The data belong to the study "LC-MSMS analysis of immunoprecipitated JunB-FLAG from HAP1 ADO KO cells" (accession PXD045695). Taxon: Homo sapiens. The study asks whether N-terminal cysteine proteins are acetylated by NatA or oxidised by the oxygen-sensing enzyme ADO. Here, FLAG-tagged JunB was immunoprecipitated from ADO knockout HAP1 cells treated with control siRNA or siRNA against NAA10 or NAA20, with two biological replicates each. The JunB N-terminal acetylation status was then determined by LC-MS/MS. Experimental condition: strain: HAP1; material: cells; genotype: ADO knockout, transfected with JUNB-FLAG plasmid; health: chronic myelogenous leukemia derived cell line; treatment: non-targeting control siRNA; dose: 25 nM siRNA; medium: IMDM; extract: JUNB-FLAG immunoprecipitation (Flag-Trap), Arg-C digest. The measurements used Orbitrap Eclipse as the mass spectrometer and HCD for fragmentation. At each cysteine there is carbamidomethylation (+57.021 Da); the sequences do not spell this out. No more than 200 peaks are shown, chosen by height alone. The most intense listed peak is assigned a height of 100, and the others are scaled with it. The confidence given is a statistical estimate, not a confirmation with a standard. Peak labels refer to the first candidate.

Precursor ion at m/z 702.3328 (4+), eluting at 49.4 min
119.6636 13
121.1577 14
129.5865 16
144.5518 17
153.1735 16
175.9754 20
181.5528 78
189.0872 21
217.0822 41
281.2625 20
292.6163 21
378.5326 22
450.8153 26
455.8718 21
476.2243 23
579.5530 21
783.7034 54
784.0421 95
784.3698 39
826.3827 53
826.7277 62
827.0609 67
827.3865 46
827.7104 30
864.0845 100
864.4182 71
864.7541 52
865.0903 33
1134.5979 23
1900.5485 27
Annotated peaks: [(826.38, "y15++"), (189.09, "b2 +ST")]
Proposed sequence: STPPSSAIDIDATGLDAEENDIPANHR - low, 60%
Neutral mass: 2805.302 Da